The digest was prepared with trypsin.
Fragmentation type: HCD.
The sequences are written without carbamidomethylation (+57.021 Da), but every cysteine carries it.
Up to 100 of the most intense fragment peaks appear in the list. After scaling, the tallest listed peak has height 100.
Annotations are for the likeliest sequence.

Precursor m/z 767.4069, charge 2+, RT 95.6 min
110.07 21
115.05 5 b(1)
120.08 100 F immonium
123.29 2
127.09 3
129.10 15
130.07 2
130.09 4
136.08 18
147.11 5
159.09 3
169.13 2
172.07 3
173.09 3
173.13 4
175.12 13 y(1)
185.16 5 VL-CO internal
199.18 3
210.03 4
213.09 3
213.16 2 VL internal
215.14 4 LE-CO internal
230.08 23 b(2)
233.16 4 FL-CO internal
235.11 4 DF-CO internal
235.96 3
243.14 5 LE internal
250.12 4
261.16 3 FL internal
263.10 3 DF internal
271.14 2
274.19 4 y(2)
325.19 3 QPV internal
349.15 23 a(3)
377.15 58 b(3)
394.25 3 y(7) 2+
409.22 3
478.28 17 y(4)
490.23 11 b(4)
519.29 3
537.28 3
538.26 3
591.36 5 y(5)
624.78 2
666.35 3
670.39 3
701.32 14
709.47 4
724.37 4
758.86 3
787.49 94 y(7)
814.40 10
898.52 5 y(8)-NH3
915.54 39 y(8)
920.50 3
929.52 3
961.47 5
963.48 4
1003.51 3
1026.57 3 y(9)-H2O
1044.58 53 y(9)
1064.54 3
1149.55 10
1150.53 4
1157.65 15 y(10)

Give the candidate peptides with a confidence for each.
(+43.01)-ADFLEQPVLGFVR
Confidence: secure, 99%